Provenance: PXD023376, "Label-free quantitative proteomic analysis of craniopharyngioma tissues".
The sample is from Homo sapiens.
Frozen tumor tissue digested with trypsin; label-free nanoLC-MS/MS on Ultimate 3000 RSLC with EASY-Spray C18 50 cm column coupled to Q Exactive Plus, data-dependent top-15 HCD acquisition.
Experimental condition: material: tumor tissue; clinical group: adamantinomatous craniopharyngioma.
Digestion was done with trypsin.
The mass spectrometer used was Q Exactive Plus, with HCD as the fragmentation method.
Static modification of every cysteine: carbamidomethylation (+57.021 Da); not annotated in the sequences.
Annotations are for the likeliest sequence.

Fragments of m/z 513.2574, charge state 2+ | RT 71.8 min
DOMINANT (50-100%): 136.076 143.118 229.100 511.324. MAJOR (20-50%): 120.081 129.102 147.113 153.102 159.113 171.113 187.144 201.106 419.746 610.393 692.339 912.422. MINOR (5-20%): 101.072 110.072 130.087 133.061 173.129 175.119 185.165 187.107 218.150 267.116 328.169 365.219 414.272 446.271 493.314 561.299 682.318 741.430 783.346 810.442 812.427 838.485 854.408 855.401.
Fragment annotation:
| m/z | ion |
|---|---|
| 136.076 | imm(Y) |
| 143.118 | a2 |
| 153.102 | b2-H2O |
| 171.113 | b2 |
| 175.119 | y1 |
| 446.271 | y4 |
| 561.299 | y5 |
| 692.339 | y6 |
| 855.401 | y7 |
| 912.422 | y8 |
Ranking:
1. LGYMDLASR | very strong, 99%
Modified residues: none | Elemental formula: C44H72N12O14S | Error: -0.9 ppm | Explained intensity: 29% | Cleavages seen: 6 of 8 | Neutral mass: 1024.500 Da